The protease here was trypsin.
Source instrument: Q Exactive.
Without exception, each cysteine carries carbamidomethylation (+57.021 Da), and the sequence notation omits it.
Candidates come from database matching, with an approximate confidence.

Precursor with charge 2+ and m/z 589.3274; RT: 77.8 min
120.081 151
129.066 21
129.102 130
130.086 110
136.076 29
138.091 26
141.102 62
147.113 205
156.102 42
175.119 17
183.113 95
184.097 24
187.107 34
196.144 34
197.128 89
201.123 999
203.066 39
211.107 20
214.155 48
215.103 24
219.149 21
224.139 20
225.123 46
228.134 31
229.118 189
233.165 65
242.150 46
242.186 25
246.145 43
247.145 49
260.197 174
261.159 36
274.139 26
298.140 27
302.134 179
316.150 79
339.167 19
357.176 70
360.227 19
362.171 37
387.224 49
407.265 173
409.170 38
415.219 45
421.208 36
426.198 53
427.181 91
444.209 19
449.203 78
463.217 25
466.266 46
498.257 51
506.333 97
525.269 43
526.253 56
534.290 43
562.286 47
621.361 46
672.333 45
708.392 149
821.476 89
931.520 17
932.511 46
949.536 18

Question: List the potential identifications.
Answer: DLQLSDVFLK - secure, 99%

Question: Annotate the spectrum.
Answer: F immonium (120.081); y1-H2O (129.102); y1-NH3 (130.086); y1 (147.113); internal DV-CO (187.107); a2 (201.123); internal SD (203.066); b2-H2O (211.107); internal LQ-CO (214.155); internal DV (215.103); internal VF-CO (219.149); b2 (229.118); internal FL-CO (233.165); internal LQ (242.150); y2-H2O (242.186); internal VF (247.145); y2 (260.197); internal FL (261.159); internal LSD-H2O (298.140); internal SDV (302.134); internal LSD (316.150); b3-H2O (339.167); b3 (357.176); internal VFL (360.227); internal DVF (362.171); y3 (407.265); internal LSDV (415.219); internal QLSD (444.209); internal SDVF (449.203); y8-H2O++ (466.266); y4 (506.333); y5 (621.361); y6 (708.392); y7 (821.476); y8-H2O (931.520); y8-NH3 (932.511); y8 (949.536)